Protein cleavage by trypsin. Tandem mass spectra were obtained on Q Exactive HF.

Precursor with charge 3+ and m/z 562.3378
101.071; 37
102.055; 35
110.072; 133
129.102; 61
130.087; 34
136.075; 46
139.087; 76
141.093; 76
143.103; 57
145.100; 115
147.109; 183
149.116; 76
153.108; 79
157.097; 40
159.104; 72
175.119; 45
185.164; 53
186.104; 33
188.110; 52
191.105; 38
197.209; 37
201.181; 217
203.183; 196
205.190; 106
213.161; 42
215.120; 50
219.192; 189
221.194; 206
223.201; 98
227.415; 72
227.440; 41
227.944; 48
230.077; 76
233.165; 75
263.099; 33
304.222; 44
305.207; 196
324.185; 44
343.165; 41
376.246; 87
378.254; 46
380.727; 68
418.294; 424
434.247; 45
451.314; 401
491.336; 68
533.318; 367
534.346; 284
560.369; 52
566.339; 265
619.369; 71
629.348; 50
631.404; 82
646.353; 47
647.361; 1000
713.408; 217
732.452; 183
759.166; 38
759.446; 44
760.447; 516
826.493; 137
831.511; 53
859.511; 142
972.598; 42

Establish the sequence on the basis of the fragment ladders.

Precursor at m/z 562.3378 and 3+, hence neutral mass 1683.992 Da.

y-ion ladder, read starting at the C-terminus, from H2O plus a proton (19.018):
y1 451.314: +432.296 = K(+304.21)
y2 566.339: +115.025 = D
y3 713.408: +147.069 = F
y4 826.493: +113.085 = L/I
The whole peptide (MH+) lies 858.51 above the last y ion, matching a gap of unknown composition

Reading the b ions from the N-terminus, with a proton (1.007) as the start:
b1 418.294: +417.287 = L/I with the terminal +304.21
b2 533.318: +115.024 = D
b3 647.361: +114.043 = N
b4 760.447: +113.086 = L/I
b5 859.511: +99.064 = V
b6 972.598: +113.087 = L/I
Subtract the last b ion from the whole peptide (MH+, less water): 694.39 = a gap of unknown composition

The peptide matched here is [iTRAQ8plex]-LDNLVLFDK[iTRAQ8plex]; its mass is calculated as 1684.002 Da. The steps do not tell L from I, so the letters chosen there are not shown by the ladders.

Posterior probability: 0.99
Fragment ions: int. DN at 230.077, int. FD at 263.099, b1 at 418.294, y1 at 451.314, b2 at 533.318, y2 at 566.339, a3 at 619.369, b3-H2O at 629.348, b3 at 647.361, y3 at 713.408, a4 at 732.452, b4 at 760.447, y4 at 826.493, b5 at 859.511, b6 at 972.598